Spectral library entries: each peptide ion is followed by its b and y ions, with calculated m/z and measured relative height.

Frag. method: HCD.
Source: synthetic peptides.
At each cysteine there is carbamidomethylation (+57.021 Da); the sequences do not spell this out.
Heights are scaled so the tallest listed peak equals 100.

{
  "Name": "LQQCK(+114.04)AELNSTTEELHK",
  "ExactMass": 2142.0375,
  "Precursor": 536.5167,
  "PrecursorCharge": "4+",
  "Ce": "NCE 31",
  "mz_array": [147.113,242.150,263.653,284.172,370.208,378.698,386.692,397.256,422.211,429.222,472.738,486.732,526.298,529.759,530.239,538.609,543.274,586.301,600.296,634.639,643.812,650.823,655.341,666.318,677.325,686.341,756.389,772.377,807.410,843.414,857.436,887.425,944.468,972.457,1058.511,1171.595],
  "intensity_array": [22,66,2,29,21,20,5,17,7,11,17,9,26,29,28,4,5,27,9,6,6,16,50,7,10,25,100,5,4,5,36,4,37,9,22,4],
  "label": ["y1","b2","y4 2+","y2","b3","y6 2+","b5 2+","y3","b6 2+","y7 2+","y8 2+","b7 2+","y4","y9 2+","b4","y13 3+","b8 2+","y10 2+","b9 2+","y15 3+","b10 2+","y11 2+","y5","b16 3+","y16 3+","y12 2+","y6","b5","y13 2+","b6","y7","y14 2+","y8","b7","y9","y10"]
}

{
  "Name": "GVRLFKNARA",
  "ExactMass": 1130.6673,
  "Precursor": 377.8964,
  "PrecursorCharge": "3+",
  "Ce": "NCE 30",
  "mz_array": [157.097,246.156,280.169,313.198,317.193,408.248,426.282,431.236,488.296,559.331,573.351,701.446,706.399],
  "intensity_array": [2,9,4,33,28,5,28,100,16,18,32,9,3],
  "label": ["b2","y2","y5 2+","b3","y3","b7 2+","b4","y4","y8 2+","y5","b5","b6","y6"]
}

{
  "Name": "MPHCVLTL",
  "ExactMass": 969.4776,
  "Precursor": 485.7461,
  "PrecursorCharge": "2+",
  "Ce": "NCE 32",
  "mz_array": [132.102,229.101,233.150,263.599,313.133,366.159,369.675,420.199,526.190,625.258,738.343,839.390],
  "intensity_array": [74,3,100,3,6,19,2,7,32,63,40,10],
  "label": ["y1","b2","y2","b4 2+","b5 2+","b3","b6 2+","b7 2+","b4","b5","b6","b7"]
}

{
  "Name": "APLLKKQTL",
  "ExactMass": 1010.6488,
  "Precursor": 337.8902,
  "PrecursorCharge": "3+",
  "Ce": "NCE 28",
  "mz_array": [132.102,169.097,233.150,282.181,309.203,361.208,365.745,422.287,470.813,489.303,617.398,730.482,843.566],
  "intensity_array": [19,8,16,2,6,5,36,68,100,31,56,55,16],
  "label": ["y1","b2","y2","b3","y5 2+","y3","y6 2+","y7 2+","y8 2+","y4","y5","y6","y7"]
}

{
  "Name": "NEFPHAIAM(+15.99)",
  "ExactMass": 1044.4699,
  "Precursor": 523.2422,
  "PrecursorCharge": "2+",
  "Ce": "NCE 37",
  "mz_array": [166.053,237.090,244.093,350.174,391.161,421.212,488.214,558.270,625.273,655.323,696.310,802.392,809.394,880.431],
  "intensity_array": [100,67,55,16,17,8,2,21,9,32,15,9,5,2],
  "label": ["y1","y2","b2","y3","b3","y4","b4","y5","b5","y6","b6","y7","b7","b8"]
}

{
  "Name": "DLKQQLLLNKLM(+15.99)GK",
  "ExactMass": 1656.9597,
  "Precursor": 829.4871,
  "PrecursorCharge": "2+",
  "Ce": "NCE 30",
  "mz_array": [147.113,204.134,229.118,351.170,357.213,464.254,485.272,592.349,613.330,651.384,654.406,706.392,715.432,726.414,727.924,771.974,819.476,839.499,932.560,952.583,1045.644,1066.625,1173.702,1194.720,1301.761,1307.805],
  "intensity_array": [31,44,12,100,44,56,94,34,41,22,6,69,88,41,12,62,91,34,84,25,50,9,41,12,31,12],
  "label": ["y1","y2","b2","y3","b3","y4","b4","y5","b5","y11 2+","b11 2+","y6","y12 2+","b6","b12 2+","y13 2+","y7","b7","y8","b8","y9","b9","y10","b10","y11","b11"]
}

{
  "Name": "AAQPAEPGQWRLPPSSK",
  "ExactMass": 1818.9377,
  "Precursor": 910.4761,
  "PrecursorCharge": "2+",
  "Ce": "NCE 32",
  "mz_array": [143.081,147.113,234.145,271.140,368.193,418.230,439.230,515.282,568.273,626.844,628.366,691.365,775.410,784.468,970.547,1192.586,1252.680,1305.670,1381.722,1549.812],
  "intensity_array": [12,3,3,23,3,8,11,41,26,22,3,8,100,4,10,3,92,11,11,27],
  "label": ["b2","y1","y2","b3","b4","y4","b5","y5","b6","y11 2+","y6","y12 2+","y14 2+","y7","y8","b11","y11","b12","y12","y14"]
}